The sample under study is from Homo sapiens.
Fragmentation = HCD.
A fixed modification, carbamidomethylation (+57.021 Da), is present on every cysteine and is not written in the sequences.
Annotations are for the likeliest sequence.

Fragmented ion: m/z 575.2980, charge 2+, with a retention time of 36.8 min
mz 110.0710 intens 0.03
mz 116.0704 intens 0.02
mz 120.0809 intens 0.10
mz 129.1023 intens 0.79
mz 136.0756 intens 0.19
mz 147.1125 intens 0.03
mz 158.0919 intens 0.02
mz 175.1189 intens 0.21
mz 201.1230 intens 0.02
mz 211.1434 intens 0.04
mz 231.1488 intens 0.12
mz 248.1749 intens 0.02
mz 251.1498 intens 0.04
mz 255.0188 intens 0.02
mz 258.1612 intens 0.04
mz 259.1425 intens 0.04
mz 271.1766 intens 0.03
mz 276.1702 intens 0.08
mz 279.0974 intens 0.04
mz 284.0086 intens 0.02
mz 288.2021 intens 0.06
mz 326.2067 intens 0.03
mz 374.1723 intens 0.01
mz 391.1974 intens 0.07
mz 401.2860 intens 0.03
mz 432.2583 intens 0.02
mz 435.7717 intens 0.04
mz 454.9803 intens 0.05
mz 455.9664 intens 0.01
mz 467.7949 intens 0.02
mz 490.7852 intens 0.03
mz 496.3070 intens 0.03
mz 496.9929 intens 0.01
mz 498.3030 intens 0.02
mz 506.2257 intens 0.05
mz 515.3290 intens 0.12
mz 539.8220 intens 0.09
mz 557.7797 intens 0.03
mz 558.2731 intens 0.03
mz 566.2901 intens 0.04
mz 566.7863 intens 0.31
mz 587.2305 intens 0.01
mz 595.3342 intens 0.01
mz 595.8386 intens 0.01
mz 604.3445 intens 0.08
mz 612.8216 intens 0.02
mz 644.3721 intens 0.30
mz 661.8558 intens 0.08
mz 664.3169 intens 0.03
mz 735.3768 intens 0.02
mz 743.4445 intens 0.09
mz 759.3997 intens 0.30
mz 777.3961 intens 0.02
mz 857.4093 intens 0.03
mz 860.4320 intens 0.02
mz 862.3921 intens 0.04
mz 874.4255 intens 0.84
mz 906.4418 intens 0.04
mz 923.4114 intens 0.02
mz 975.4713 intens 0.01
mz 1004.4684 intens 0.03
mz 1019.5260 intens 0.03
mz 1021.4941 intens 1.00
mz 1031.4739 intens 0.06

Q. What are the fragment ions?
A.
175.1189 y1
288.2021 y2
401.2860 y3
515.3290 y4
644.3721 y5
759.3997 y6
874.4255 y7
1021.4941 y8
276.1702 b2
391.1974 b3
506.2257 b4
862.3921 b7
975.4713 b8
158.0919 y1-NH3
271.1766 y2-NH3
498.3030 y4-NH3
1004.4684 y8-NH3
258.1612 b2-H2O
259.1425 b2-NH3
374.1723 b3-NH3
248.1749 a2
566.2901 precursor-H2O^2
566.7863 precursor-NH3^2
120.0809 imm F

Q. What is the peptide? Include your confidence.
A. KFDDENLIR (99%)

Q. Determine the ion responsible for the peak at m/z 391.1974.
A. m/z 391.1974 is b3: the first 3 residues (KFD), charge 1+.

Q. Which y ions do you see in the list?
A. y1, y2, y3, y4, y5, y6, y7 and y8.